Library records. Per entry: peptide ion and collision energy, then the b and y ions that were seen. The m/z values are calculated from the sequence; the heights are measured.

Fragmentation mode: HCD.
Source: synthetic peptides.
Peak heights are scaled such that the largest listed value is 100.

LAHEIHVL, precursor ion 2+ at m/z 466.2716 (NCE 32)
mz=132.1019 I=17 id=y1
mz=185.1284 I=11 id=b2
mz=231.1703 I=33 id=y2
mz=322.1874 I=25 id=b3
mz=351.1901 I=100 id=b6++
mz=368.2292 I=24 id=y3
mz=374.2110 I=72 id=y6++
mz=400.7243 I=14 id=b7++
mz=409.7296 I=40 id=y7++
mz=451.2299 I=47 id=b4
mz=481.3133 I=10 id=y4
mz=564.3140 I=48 id=b5
mz=610.3559 I=20 id=y5
mz=701.3729 I=54 id=b6
mz=747.4148 I=19 id=y6
mz=800.4413 I=4 id=b7
mz=818.4519 I=11 id=y7

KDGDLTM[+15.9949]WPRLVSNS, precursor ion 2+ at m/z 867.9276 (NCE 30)
mz=220.0928 I=9 id=y2
mz=244.1292 I=17 id=b2
mz=301.1506 I=10 id=b3
mz=307.1248 I=7 id=y3
mz=416.1776 I=43 id=b4
mz=529.2617 I=25 id=b5
mz=608.7926 I=7 id=b10++
mz=630.3093 I=16 id=b6
mz=665.3347 I=14 id=b11++
mz=675.3784 I=10 id=y6
mz=714.8688 I=36 id=b12++
mz=758.3848 I=13 id=b13++
mz=772.4312 I=100 id=y7
mz=777.3447 I=9 id=b7
mz=815.4063 I=28 id=b14++
mz=958.5105 I=58 id=y8
mz=963.4241 I=16 id=b8
mz=1105.5459 I=22 id=y9
mz=1206.5936 I=28 id=y10
mz=1319.6776 I=13 id=y11
mz=1491.7261 I=7 id=y13

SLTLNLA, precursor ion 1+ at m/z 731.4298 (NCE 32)
mz=201.1234 I=46 id=b2
mz=203.1390 I=10 id=y2
mz=302.1711 I=100 id=b3
mz=317.1819 I=11 id=y3
mz=415.2551 I=13 id=b4
mz=529.2980 I=24 id=b5
mz=642.3821 I=37 id=b6

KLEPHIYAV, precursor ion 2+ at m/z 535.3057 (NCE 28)
mz=118.0863 I=26 id=y1
mz=189.1234 I=35 id=y2
mz=242.1863 I=8 id=b2
mz=303.1739 I=37 id=b5++
mz=352.1867 I=23 id=y3
mz=359.7159 I=73 id=b6++
mz=371.2289 I=25 id=b3
mz=441.2476 I=95 id=b7++
mz=465.2708 I=5 id=y4
mz=476.7662 I=100 id=b8++
mz=602.3297 I=9 id=y5
mz=605.3406 I=87 id=b5
mz=699.3824 I=40 id=y6
mz=718.4246 I=78 id=b6
mz=828.4250 I=17 id=y7
mz=881.4880 I=29 id=b7
mz=941.5091 I=20 id=y8
mz=952.5251 I=20 id=b8